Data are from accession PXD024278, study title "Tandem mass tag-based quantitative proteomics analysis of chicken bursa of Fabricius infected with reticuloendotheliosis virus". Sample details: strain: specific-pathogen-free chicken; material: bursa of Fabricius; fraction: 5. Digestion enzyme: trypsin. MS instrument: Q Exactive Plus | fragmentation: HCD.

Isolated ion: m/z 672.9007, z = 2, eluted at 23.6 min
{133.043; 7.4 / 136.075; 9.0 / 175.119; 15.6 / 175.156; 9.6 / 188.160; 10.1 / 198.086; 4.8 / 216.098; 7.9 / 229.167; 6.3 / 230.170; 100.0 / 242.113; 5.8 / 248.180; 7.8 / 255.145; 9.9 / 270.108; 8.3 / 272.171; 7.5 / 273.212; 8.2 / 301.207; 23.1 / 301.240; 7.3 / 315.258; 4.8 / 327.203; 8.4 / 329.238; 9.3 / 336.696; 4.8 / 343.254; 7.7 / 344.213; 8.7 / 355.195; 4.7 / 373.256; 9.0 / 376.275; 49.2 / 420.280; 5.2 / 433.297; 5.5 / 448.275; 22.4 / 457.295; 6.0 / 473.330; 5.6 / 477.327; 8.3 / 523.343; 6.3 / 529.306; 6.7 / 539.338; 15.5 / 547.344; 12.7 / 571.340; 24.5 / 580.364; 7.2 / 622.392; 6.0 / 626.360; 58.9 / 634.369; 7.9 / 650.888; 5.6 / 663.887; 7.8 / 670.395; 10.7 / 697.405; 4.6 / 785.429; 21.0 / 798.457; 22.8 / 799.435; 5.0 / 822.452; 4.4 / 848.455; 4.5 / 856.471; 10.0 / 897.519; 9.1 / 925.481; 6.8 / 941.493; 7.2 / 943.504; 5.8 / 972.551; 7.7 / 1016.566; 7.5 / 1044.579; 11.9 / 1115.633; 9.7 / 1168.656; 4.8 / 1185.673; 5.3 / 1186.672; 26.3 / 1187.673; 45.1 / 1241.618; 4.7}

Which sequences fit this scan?
(tmt)-AFVSSTFK(tmt)
Confidence: 0.99

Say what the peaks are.
376.275	y1 +K(tmt)
523.343	y2 +F
798.457	y5 +SST
897.519	y6 +V
1044.579	y7 +F
301.207	b1 +(tmt)-A
448.275	b2 +F
547.344	b3 +V
634.369	b4 +S
822.452	b6 +ST
273.212	a1
420.280	a2
663.887	precursor-H2O²⁺
230.170	tag ion